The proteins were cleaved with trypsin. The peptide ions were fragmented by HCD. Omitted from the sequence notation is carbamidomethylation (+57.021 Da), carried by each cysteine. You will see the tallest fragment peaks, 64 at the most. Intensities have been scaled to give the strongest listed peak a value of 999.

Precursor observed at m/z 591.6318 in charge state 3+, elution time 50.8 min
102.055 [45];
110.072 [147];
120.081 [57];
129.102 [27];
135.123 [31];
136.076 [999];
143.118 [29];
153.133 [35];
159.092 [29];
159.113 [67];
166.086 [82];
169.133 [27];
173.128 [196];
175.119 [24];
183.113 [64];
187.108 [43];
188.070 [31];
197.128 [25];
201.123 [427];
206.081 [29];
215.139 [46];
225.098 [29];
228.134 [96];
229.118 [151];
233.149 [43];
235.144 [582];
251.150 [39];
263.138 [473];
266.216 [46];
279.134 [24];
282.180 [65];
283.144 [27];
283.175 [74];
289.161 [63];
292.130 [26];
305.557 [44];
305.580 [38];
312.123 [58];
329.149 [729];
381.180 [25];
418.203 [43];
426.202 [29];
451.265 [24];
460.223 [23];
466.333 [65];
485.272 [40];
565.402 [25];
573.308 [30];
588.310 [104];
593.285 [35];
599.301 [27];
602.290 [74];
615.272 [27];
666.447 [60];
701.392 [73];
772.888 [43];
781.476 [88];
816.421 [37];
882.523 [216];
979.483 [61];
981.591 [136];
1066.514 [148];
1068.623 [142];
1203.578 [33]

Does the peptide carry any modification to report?
Nope.

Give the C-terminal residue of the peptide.
Arginine, i.e. R.

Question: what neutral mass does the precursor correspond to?
1771.874 Da = 3 × (m/z − 1.00728).

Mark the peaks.
* 136.076 = imm. Y
* 201.123 = a2
* 229.118 = b2
* 1066.514 = y9
* 110.072 = imm. H
* 588.310 = y5
* 602.290 = y10^2+
* 701.392 = y6
* 289.161 = y2
* 979.483 = y8
* 102.055 = imm. E
* 772.888 = y13^2+
* 418.203 = y3
* 816.421 = y7
* 1203.578 = y10
* 175.119 = y1

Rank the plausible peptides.
VELDLHSYDLGIENR
Probability: 99%

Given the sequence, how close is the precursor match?
The calculated m/z is 591.6320, so the error is -0.3 ppm.

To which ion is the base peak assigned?
The peak at m/z 136.076 belongs to imm. Y, i.e. the immonium ion of tyrosine.

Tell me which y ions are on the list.
y1, y2, y3, y5, y6, y7, y8, y9, y10 and y13.